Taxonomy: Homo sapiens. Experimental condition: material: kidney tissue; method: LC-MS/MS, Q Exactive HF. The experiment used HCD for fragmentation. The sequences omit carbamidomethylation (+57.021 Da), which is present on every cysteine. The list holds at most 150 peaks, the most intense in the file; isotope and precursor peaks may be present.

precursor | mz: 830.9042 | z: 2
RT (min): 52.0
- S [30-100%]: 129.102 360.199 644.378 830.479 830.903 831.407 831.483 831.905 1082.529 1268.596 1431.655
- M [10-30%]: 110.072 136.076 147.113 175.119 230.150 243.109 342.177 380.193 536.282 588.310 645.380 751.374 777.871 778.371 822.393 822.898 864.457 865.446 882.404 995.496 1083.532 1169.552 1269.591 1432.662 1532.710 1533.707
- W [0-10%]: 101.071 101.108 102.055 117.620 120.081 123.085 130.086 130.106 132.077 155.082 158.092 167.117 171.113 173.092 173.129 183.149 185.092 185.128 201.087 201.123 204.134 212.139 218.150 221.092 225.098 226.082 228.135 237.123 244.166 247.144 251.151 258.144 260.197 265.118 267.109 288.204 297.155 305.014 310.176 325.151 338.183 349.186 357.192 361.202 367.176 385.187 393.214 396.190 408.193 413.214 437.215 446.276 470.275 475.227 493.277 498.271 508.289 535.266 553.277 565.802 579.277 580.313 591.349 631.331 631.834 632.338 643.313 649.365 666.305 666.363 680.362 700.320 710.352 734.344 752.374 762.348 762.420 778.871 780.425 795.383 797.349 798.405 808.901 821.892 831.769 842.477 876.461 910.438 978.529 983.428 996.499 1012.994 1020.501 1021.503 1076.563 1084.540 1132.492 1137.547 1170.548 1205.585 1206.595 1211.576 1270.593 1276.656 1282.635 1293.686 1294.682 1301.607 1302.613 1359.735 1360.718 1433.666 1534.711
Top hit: KTYGESMLYLDGQR
How sure: confident
Chemical formula: C72H113N19O24S
Precursor mass error: +0.7 ppm
Bonds covered: 12 of 13
From protein: Acyl-coenzyme A thioesterase 9, mitochondrial (ACOT9, Q9Y305)
Position in protein: 407-420
Taxon: Homo sapiens
Observed mass: 1659.794 Da
Labelled peaks: imm Q 101.071; a1 101.108; imm E 102.055; imm Y 136.076; y1-NH3 158.092; y1 175.119; b2-H2O 212.139; int. YG 221.092; b2 230.150; int. TY-CO 237.123; int. TY 265.118; y3 360.199; y3 M+1 361.202; b3 393.214; int. MLY 408.193; y4 475.227; b5 579.277; y5 588.310; b6 666.305; y6-NH3 734.344; y6 751.374; y6 M+1 752.374; b7 797.349; p-H2O²⁺ 821.892; p-NH3²⁺ 822.393; p-NH3²⁺ M+1 822.898; p²⁺ 830.903; p²⁺ M+1 831.407; p²⁺ M+2 831.905; y7 864.457; b8 910.438; y8 995.496; y8 M+1 996.499; y9 1082.529; y9 M+1 1083.532; y9 M+2 1084.540; b10-NH3 1169.552; b10-NH3 M+1 1170.548; y10 1211.576; y11 1268.596; y11 M+1 1269.591; y11 M+2 1270.593; b11 1301.607; b11 M+1 1302.613; y12 1431.655; y12 M+1 1432.662; y12 M+2 1433.666; y13 1532.710; y13 M+1 1533.707; y13 M+2 1534.711